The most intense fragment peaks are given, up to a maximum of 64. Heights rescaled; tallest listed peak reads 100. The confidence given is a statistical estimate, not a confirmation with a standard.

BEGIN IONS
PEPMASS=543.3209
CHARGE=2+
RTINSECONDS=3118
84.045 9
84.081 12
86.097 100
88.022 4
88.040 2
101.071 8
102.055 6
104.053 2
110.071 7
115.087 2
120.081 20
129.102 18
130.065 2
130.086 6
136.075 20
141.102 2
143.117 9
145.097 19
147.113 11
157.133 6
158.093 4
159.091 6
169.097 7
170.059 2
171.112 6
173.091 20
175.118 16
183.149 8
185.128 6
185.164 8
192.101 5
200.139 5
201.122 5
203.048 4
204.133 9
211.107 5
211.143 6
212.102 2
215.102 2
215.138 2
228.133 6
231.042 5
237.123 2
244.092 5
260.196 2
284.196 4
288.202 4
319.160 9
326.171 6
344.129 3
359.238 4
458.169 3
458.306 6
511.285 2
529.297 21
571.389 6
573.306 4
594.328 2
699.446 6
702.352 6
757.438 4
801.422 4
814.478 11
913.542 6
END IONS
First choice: TAVDQLVLAR 99%
Modified residues: none
Elemental formula: C47H84N14O15
Mass error: +2.9 ppm
Backbone bonds with an ion: 7 of 9
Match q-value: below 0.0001
From protein: Uncharacterized protein (PANT1444_LOCUS13230, A0A7S0EV94)
Species: Phaeocystis antarctica
Stretches of unproven order: T1-A2, L8-A9
Peak labels: 175.12 y1; 359.24 y3; 458.31 y4; 571.39 y5; 699.45 y6; 814.48 y7; 913.54 y8; 173.09 b2; 158.09 y1-17; 145.10 a2; 284.20 int VLA; 84.05 Imm-Q-17; 86.10 Imm-L/I; 88.04 Imm-D; 101.07 Imm-Q

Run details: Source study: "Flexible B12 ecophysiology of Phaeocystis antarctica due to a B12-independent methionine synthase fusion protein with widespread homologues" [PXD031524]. The origin of the sample is Phaeocystis antarctica. The study examines how the Antarctic haptophyte Phaeocystis antarctica responds to a matrix of iron and vitamin B12 conditions, testing whether it requires B12. Cultures were analysed by label-free shotgun proteomics with proteogenomics, which detected a B12-independent methionine synthase fusion protein (MetE-fusion). Protease for the digest: trypsin. Instrument: Q Exactive.